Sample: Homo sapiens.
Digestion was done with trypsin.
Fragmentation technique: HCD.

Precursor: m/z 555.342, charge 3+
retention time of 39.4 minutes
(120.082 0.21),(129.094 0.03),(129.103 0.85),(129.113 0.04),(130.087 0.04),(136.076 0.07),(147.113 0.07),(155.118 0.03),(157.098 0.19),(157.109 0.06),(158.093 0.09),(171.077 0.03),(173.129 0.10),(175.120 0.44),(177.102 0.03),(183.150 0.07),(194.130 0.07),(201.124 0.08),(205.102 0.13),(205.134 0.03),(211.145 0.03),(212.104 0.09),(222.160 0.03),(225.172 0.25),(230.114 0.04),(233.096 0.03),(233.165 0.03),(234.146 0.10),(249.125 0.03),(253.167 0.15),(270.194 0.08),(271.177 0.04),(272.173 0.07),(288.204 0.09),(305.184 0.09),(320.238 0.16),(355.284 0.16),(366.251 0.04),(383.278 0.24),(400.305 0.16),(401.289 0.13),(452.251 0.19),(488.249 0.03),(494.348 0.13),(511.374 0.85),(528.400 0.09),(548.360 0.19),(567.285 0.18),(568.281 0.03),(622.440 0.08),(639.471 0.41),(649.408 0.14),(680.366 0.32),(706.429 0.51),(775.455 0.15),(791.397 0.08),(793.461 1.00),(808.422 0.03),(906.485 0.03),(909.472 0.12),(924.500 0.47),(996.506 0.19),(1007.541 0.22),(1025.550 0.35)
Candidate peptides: {"RLLKKTMSGTFLLR": 0.99}
Mods: none; Elemental formula: C75H134N22O18S; Calculated mass: 1662.9967 Da; From protein: Signal transducer and activator of transcription 2 (STAT2, P52630); Protein's organism: Homo sapiens; Measured neutral mass: 1663.004 Da; Order taken from the database: R1-L2
Interpreted peaks: 175.120 is y1; 288.204 is y2; 401.289 is y3; 548.360 is y4; 649.408 is y5; 706.429 is y6; 793.461 is y7; 924.500 is y8; 1025.550 is y9; 270.194 is b2; 383.278 is b3; 511.374 is b4; 639.471 is b5; 320.238 is b5²⁺; 157.109 is y1-H2O; 158.093 is y1-NH3; 271.177 is y2-NH3; 775.455 is y7-H2O; 906.485 is y8-H2O; 1007.541 is y9-H2O; 253.167 is b2-NH3; 366.251 is b3-NH3; 494.348 is b4-NH3; 622.440 is b5-NH3; 129.113 is a1; 355.284 is a3; 205.102 is internal-TM-CO; 233.096 is internal-TM; 249.125 is internal-TF; 120.082 is immonium F